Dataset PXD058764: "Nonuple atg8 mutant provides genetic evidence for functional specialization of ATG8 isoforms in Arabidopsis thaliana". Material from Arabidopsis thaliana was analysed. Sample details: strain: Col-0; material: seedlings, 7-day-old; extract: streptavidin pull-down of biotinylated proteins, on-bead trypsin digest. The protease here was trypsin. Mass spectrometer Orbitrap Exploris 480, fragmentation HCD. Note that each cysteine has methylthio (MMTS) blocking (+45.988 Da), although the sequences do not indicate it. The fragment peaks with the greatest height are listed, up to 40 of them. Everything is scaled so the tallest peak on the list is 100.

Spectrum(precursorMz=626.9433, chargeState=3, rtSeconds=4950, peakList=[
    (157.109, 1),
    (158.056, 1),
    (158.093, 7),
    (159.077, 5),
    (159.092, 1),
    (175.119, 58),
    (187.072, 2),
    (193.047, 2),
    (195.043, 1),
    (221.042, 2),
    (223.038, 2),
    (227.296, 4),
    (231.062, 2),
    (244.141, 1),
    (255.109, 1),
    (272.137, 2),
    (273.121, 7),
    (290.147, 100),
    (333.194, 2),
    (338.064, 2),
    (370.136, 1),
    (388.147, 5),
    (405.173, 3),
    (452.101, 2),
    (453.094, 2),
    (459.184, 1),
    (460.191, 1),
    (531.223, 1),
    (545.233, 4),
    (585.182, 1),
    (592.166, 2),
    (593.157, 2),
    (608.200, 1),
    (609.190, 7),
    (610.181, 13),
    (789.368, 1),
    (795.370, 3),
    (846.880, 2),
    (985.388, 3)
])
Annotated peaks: 333.194 [y2], 795.370 [y6], 789.368 [y13^2], 846.880 [y14^2], 187.072 [b2], 985.388 [b9], 159.077 [a2], 159.092 [imm. W]
Best hit: DADGRPDEEVADEFWK
ID confidence: 90%
Precursor error: +0.7 ppm
Intensity explained: 8%
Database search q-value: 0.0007
Neutral mass: 1877.808 Da
Residues whose order the peaks leave open: D1-A2, G4-E9, A11-F14, W15-K16